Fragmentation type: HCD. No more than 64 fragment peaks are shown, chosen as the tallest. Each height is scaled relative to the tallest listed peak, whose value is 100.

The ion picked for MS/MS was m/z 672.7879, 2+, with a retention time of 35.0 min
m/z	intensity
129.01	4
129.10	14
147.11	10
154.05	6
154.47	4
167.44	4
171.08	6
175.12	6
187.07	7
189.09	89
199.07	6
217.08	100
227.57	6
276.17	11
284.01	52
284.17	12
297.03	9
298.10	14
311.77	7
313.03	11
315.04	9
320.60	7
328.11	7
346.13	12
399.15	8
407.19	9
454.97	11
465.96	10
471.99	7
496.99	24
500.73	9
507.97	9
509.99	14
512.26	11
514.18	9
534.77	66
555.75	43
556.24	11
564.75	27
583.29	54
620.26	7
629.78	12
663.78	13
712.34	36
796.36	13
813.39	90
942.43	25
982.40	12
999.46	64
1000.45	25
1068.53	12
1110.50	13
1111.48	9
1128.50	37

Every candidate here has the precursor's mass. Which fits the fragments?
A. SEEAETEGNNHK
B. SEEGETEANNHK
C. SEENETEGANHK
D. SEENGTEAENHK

B, peptide SEEGETEANNHK. b and y ions matched to peaks: 8 for A, 13 for B, 7 for C and 7 for D.

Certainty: very high, 99%
Fragment matches: 217.08 b2; 813.39 y7; 189.09 a2; 999.46 y9; 583.29 y5; 555.75 y10-H2O(2+); 1128.50 y10; 712.34 y6; 564.75 y10(2+); 942.43 y8; 129.10 y1-H2O; 796.36 y7-NH3; 663.78 precursor-H2O(2+); 1110.50 y10-H2O; 346.13 b3; 284.17 y2; 512.26 y4; 556.24 y10-NH3(2+); 147.11 y1; 407.19 y7(2+); 514.18 b5-H2O; 1111.48 y10-NH3; 620.26 y11-H2O(2+); 187.07 EG internal; 328.11 b3-H2O; 199.07 b2-H2O